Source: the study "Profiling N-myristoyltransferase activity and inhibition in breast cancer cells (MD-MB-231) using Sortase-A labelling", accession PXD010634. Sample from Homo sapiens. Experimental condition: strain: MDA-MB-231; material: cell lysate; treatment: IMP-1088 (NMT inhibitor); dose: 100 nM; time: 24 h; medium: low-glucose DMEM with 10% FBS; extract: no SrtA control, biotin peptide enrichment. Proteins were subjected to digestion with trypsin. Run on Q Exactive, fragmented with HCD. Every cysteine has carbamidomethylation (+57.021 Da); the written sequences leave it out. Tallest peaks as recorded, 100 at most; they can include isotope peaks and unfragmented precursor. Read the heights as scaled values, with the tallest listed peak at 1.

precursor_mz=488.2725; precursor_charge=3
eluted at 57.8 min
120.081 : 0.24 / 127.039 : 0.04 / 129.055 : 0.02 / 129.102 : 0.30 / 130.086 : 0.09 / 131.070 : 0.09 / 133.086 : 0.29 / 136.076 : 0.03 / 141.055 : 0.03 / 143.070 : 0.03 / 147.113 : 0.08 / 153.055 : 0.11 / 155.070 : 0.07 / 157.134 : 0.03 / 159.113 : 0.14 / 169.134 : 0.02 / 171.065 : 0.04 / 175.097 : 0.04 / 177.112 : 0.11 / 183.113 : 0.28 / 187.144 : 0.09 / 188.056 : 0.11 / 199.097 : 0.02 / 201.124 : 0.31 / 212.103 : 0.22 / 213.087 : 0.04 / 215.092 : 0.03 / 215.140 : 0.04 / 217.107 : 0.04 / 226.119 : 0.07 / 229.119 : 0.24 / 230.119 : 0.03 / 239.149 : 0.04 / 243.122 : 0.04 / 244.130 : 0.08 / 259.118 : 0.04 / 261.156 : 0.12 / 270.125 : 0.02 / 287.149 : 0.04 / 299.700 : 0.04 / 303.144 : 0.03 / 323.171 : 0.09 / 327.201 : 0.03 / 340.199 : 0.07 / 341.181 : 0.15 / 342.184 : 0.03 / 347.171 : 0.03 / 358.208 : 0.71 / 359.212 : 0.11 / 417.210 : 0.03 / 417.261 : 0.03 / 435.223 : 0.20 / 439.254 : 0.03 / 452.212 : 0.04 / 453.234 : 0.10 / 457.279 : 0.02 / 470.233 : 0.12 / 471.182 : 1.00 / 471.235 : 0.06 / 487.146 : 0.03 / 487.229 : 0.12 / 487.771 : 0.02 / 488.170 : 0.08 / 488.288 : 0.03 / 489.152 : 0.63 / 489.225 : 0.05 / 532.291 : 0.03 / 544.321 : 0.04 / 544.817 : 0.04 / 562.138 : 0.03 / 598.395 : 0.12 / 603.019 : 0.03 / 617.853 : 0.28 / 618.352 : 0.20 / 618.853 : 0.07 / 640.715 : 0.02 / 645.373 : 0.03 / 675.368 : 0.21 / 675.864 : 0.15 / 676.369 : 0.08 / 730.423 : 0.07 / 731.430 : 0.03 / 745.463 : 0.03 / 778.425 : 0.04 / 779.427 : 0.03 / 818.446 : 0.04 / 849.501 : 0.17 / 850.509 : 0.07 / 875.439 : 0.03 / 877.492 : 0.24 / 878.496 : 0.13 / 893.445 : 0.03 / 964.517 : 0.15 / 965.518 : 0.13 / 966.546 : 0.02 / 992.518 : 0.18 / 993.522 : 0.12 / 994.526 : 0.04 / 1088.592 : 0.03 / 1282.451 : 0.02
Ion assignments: 147.11 [y1 +K]; 261.16 [y2 +N]; 358.21 [y3 +P]; 457.28 [y4 +V]; 818.45 [y7 +PYT]; 544.32 [y9 2+ +LR]; 617.85 [y10 2+ +F]; 675.37 [y11 2+ +D]; 229.12 [b2 +LD]; 645.37 [b5 +FLR]; 129.10 [y1-H2O]; 130.09 [y1-NH3]; 244.13 [y2-NH3]; 340.20 [y3-H2O]; 341.18 [y3-NH3]; 1088.59 [b9-NH3]; 201.12 [a2]; 417.26 [int FLR]; 532.29 [int DFLR]; 120.08 [immonium F]; 136.08 [immonium Y]; 342.18 [y3-NH3 M+1]; 359.21 [y3 M+1]; 618.35 [y10 2+ M+1]; 618.85 [y10 2+ M+2]; 675.86 [y11 2+ M+1]; 676.37 [y11 2+ M+2]
Top hit: LDFLRPYTVPNK (very strong, 99%)
PTMs: none; Elemental formula: C69H107N17O18; Calculated mass: 1461.7980 Da; Error: -1.6 ppm; Share of listed intensity explained: 36%; Cleavages seen: 8 of 11; From protein: Proteasome subunit beta type-7 (PSMB7, Q99436); Location: 226-237; Order not shown by the fragments: L4-R5, P6-T8